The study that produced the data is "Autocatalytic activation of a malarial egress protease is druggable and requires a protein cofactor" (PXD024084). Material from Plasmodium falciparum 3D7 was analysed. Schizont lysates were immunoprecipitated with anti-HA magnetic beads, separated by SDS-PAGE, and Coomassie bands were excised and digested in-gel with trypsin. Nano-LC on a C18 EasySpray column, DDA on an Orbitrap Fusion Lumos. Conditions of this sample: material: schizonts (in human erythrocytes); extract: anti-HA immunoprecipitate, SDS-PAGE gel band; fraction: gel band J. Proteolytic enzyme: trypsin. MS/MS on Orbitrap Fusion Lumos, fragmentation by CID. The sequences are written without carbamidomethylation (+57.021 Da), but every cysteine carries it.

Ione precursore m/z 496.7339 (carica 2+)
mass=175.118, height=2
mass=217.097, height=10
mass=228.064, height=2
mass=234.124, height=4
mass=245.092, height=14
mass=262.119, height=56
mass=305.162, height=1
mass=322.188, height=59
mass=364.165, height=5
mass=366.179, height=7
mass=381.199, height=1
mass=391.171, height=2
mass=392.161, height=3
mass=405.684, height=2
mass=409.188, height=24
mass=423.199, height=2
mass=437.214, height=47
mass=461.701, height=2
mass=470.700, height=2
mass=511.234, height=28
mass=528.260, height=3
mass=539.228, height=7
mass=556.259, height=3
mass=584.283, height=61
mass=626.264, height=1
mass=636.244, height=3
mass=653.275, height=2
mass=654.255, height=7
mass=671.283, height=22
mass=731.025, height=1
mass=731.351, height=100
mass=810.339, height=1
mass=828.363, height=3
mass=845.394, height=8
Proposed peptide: FNFFDFR, very strong
Modifications: none
Calculated monoisotopic mass: 991.4552 Da
Intensity explained: 88%
Cleavages seen: 6 of 6
From protein: Merozoite surface protein MSA180 (PF3D7_1014100, Q8IJQ4)
Residues: 525-531
Neutral mass: 991.453 Da
Cleavage: one end was not made by the enzyme
Order not fixed by the main ion series: none
Annotation: {"175.12": "y1", "234.12": "a2", "245.09": "b2-NH3", "262.12": "b2", "305.16": "y2-NH3", "322.19": "y2", "366.18": "y5++", "392.16": "b3-NH3", "409.19": "b3", "423.20": "y6++", "437.21": "y3", "528.26": "a4", "539.23": "b4-NH3", "556.26": "b4", "584.28": "y4", "653.28": "b5-H2O", "654.26": "b5-NH3", "671.28": "b5", "731.35": "y5", "828.36": "y6-NH3", "845.39": "y6"}